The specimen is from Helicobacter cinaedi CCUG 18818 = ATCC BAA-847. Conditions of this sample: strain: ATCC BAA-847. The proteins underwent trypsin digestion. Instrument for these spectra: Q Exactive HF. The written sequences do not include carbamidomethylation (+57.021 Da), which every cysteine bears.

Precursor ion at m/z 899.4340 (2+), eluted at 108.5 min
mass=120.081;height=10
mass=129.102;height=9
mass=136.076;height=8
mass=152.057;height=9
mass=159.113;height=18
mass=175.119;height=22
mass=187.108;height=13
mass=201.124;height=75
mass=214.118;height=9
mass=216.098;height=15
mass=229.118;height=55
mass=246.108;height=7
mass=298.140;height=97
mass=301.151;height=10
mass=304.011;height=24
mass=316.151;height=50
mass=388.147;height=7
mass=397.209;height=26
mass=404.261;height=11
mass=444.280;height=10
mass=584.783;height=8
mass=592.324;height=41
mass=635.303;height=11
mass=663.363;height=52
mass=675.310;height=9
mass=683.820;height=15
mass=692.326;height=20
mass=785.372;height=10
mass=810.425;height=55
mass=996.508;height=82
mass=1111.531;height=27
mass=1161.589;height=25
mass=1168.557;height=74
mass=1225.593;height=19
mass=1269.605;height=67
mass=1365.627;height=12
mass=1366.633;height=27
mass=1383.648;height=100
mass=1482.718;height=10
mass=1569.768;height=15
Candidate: DLSVNTGDWFAGMTKR
ID confidence: 99%
Modifications: none
Formula: C78H120N22O25S
Theoretical neutral mass: 1796.8516 Da
Matched intensity: 88%
Backbone bonds with an ion: 12 of 15
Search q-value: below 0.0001
From protein: Fumarate reductase iron-sulfur subunit (frdB, A0AAI8MPD6)
Precursor neutral mass: 1796.853 Da
Identified fragments: 120.081 = F immonium, 159.113 = int SV-CO, 175.119 = y(1), 187.108 = int SV, 201.124 = a(2), 214.118 = int VN, 216.098 = int NT, 229.118 = b(2), 298.140 = b(3)-H2O, 301.151 = int SVN, 316.151 = b(3), 388.147 = int NTGD, 397.209 = b(4)-H2O, 404.261 = y(3), 584.783 = y(10)²⁺, 592.324 = y(5), 635.303 = y(11)²⁺, 663.363 = y(6), 683.820 = y(12)-NH3²⁺, 692.326 = y(12)²⁺, 785.372 = y(14)²⁺, 810.425 = y(7), 996.508 = y(8), 1111.531 = y(9), 1168.557 = y(10), 1269.605 = y(11), 1365.627 = y(12)-H2O, 1366.633 = y(12)-NH3, 1383.648 = y(12), 1482.718 = y(13)